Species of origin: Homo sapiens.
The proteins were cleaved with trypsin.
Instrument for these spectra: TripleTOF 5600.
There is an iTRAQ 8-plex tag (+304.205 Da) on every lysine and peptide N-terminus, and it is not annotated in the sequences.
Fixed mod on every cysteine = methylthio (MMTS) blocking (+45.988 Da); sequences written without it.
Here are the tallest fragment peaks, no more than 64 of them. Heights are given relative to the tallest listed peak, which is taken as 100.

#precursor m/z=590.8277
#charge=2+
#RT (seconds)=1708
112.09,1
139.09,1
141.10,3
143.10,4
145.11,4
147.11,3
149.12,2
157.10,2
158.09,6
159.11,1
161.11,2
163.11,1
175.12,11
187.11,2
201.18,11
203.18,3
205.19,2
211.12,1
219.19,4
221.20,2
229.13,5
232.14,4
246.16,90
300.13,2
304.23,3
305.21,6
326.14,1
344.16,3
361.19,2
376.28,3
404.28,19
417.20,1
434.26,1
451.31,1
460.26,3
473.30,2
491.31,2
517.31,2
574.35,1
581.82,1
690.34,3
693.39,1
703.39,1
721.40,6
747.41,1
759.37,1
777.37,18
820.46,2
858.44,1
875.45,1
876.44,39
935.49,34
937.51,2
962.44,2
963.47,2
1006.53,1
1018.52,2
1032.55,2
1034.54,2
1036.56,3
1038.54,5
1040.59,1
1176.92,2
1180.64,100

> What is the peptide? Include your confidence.
#1 VSTEVDAR: firm, 99%

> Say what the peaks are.
175.12  y(1)
246.16  y(2)
361.19  y(3)
460.26  y(4)
690.34  y(6)
777.37  y(7)
404.28  b(1)
491.31  b(2)
721.40  b(4)
820.46  b(5)
935.49  b(6)
1006.53  b(7)
158.09  y(1)-17
229.13  y(2)-17
344.16  y(3)-17
759.37  y(7)-18
473.30  b(2)-18
574.35  b(3)-18
703.39  b(4)-18
376.28  a(1)
581.82  p-18^2+
1180.64  p
112.09  imm. R-17
305.21  whole tag

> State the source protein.
Transaldolase (TALDO1, P37837), residues 103 to 110.

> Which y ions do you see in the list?
y1, y2, y3, y4, y6 and y7.

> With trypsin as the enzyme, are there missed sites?
Count: 0.

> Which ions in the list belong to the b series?
b1, b2, b4, b5, b6 and b7.